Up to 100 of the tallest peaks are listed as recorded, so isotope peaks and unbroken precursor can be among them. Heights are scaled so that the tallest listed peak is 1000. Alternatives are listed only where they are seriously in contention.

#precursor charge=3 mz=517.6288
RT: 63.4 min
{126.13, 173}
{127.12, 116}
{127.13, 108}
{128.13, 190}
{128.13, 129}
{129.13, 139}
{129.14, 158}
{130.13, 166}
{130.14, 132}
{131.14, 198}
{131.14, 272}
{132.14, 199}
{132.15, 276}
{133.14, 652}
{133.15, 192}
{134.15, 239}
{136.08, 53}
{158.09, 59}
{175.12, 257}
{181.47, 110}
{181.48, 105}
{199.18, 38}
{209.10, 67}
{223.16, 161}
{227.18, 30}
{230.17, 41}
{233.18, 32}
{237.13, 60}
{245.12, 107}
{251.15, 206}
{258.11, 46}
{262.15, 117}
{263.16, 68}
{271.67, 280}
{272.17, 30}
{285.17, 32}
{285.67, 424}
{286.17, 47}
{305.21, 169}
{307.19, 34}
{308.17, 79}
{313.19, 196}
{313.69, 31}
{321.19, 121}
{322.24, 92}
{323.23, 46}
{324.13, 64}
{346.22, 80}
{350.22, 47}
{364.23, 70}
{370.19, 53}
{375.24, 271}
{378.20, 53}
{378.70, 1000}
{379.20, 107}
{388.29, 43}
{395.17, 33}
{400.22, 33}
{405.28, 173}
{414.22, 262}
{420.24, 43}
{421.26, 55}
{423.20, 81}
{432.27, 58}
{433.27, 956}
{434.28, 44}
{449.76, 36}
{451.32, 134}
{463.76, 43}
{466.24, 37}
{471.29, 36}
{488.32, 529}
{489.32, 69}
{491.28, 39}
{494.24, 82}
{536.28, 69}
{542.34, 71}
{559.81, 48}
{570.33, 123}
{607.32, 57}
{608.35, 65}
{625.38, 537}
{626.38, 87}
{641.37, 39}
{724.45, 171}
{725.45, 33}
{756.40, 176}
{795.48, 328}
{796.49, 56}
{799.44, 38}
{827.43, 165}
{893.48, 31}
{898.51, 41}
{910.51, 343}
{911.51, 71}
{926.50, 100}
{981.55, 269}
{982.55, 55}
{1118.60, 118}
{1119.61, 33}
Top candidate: [+304.2071]-QHADAVHLISR (prob. 99%)
Theoretical neutral mass: 1549.8650 Da | Matched intensity: 88% | Bonds covered: 10 of 10
Annotated peaks:
b4²⁺: 378.70
b1: 433.27
tag reporter: 133.14
y5: 625.38
y4: 488.32
b2²⁺: 285.67
y8: 910.51
y7: 795.48
tag reporter: 132.15
tag reporter: 131.14
y3: 375.24
y9: 981.55
b5²⁺: 414.22
y1: 175.12
tag reporter: 134.15
internal-HL: 251.15
tag reporter: 132.14
tag reporter: 131.14
y5²⁺: 313.19
tag reporter: 133.15
tag reporter: 128.13
b4: 756.40
tag reporter: 126.13
a1: 405.28
y6: 724.45
intact tag: 305.21
tag reporter: 130.13
b5: 827.43
internal-HL-CO: 223.16
tag reporter: 129.14
tag reporter: 129.13
tag reporter: 130.14
tag reporter: 128.13
b2: 570.33
b3²⁺: 321.19
y10: 1118.60
y2: 262.15
tag reporter: 127.12
tag reporter: 127.13
b4²⁺ 13C: 379.20
y2-NH3: 245.12
b6: 926.50
y5 13C: 626.38
internal-DAVH: 423.20
internal-AVH: 308.17
a2: 542.34
y8 13C: 911.51
internal-HLI: 364.23
y4 13C: 489.32
internal-HA: 209.10
y5-NH3: 608.35
internal-HAD: 324.13
internal-VH: 237.13
y1-NH3: 158.09
y7 13C: 796.49
y9 13C: 982.55
internal-AVHL: 421.26
b4-NH3²⁺: 370.19
y10²⁺: 559.81
b2²⁺ 13C: 286.17
internal-VHL: 350.22
internal-ADA: 258.11
b1 13C: 434.28
b6²⁺: 463.76
a6: 898.51
b3: 641.37
y9²⁺: 491.28
a5: 799.44
internal-LI-CO: 199.18
y4-NH3: 471.29
internal-HADA: 395.17
y10 13C: 1119.61
y6 13C: 725.45
y5²⁺ 13C: 313.69
y8-NH3: 893.48
internal-LI: 227.18

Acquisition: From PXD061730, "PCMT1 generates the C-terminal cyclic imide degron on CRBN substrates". Organisms in this study: Homo sapiens and Mus musculus. Recorded for this sample: run type: fraction series; material: hippocampus; tmt channels: wild type and Crbn knockout mice (4 each); fraction: 7. Digestion protease: trypsin. Instrument: Orbitrap Eclipse; fragmentation: HCD.